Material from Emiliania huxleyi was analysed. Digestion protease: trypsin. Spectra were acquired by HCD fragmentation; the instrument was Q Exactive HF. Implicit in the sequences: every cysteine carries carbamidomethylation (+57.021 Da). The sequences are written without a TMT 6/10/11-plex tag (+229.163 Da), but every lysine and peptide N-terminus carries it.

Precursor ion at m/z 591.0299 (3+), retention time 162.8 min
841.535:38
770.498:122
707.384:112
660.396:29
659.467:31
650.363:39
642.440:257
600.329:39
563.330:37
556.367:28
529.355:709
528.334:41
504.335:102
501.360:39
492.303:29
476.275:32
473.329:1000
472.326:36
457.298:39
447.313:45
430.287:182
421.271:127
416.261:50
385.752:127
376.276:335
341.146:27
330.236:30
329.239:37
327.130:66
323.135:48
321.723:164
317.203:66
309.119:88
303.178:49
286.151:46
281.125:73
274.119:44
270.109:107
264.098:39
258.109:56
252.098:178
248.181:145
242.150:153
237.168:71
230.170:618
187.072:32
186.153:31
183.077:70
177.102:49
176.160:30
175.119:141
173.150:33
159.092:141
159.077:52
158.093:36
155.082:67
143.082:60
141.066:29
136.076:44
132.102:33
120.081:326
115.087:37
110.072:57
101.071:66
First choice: SLVLQAADATVPK (almost certain)
Modifications: only the fixed ones
Chemical formula: C74[13C]8H141N17[15N]2O23
Calculated mass: 1770.0657 Da
Mass error: +1.2 ppm
Bonds covered: 8 of 12
Order not shown by the fragments: A7-V11
Peaks accounted for: 101.07 (immonium Q); 230.17 (intact tag); 237.17 (y2++); 258.11 (internal AAD); 317.20 (b1+); 376.28 (y1+); 430.29 (b2+); 473.33 (y2+); 501.36 (a3+); 529.36 (b3+); 642.44 (b4+); 770.50 (b5+); 841.54 (b6+)